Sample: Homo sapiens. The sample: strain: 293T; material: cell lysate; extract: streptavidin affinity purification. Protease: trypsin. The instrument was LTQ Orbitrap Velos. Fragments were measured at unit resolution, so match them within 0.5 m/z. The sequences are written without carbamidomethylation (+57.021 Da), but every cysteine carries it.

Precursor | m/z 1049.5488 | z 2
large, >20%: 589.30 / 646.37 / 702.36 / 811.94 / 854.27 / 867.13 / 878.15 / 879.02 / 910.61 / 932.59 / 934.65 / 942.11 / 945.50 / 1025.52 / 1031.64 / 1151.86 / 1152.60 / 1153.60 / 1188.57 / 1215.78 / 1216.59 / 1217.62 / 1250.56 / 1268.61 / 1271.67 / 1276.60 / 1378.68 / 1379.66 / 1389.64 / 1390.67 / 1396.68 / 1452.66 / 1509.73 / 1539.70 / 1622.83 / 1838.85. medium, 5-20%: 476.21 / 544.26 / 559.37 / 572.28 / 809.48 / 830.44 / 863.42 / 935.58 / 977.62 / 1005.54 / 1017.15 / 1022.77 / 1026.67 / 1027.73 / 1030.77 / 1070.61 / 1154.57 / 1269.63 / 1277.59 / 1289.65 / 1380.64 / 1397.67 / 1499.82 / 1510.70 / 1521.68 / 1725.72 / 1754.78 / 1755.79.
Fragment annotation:
- y4, 559.37
- y5, 646.37
- y6, 809.48
- y7, 910.61
- y8, 1025.52
- y9, 1153.60
- y10, 1268.61
- y11, 1396.68
- y12, 1509.73
- y13, 1622.83
- y13 2+, 811.94
- y15 2+, 932.59
- b4, 476.21
- b5, 589.30
- b6, 702.36
- b7, 830.44
- b8, 945.50
- b10, 1188.57
- b11, 1289.65
- b12, 1452.66
- b13, 1539.70
- b14, 1725.72
- b14 2+, 863.42
- b15, 1838.85
- y11-H2O, 1378.68
- y11-NH3, 1379.66
- y14-H2O 2+, 867.13
- b5-NH3, 572.28
- b11-H2O, 1271.67
- b13-H2O, 1521.68
- y8 M+1, 1026.67
- y9 M+1, 1154.57
- y10 M+1, 1269.63
- y11-NH3 M+1, 1380.64
- y11 M+1, 1397.67
- y12 M+1, 1510.70
Candidates:
- AM[+31.9898]LQLLQDKDTYSWLLK - 90%
Modified residues: dioxidation on M2
Formula: C95H152N22O29S
Matched intensity: 64%
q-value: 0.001
Protein: Interferon-induced GTP-binding protein Mx1 (MX1, P20591)
Taxon: Homo sapiens
Neutral mass: 2097.083 Da
Order not fixed by the main ion series: A1-M2, L3-Q4, L16-K17